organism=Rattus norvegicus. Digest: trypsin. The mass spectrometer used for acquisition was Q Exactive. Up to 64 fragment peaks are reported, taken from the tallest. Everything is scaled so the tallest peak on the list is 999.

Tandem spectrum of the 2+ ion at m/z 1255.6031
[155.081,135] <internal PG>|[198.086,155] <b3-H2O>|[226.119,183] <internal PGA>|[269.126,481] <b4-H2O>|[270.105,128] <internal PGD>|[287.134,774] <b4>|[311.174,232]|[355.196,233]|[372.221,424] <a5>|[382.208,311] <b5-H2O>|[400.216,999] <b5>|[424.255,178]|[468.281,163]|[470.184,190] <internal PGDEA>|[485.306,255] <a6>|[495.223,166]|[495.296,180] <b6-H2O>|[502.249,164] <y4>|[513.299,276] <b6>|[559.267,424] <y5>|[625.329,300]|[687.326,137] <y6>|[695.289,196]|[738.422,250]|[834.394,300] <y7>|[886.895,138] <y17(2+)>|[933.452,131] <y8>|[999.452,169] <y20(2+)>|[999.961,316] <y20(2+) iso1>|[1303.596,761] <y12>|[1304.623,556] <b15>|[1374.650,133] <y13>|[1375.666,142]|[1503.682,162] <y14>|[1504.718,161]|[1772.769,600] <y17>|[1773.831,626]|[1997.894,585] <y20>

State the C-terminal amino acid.
That is lysine (K).

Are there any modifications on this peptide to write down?
Negative.

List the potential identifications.
GASAILPGAPGDEAPGSEVFQGPEEK
Confidence in the match: almost certain, 99%

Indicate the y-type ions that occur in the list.
y4, y5, y6, y7, y8, y12, y13, y14, y17 and y20.

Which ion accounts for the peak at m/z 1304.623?
m/z 1304.623 = b15; the first 15 residues (GASAILPGAPGDEAP), charge 1+.

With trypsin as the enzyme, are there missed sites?
Zero.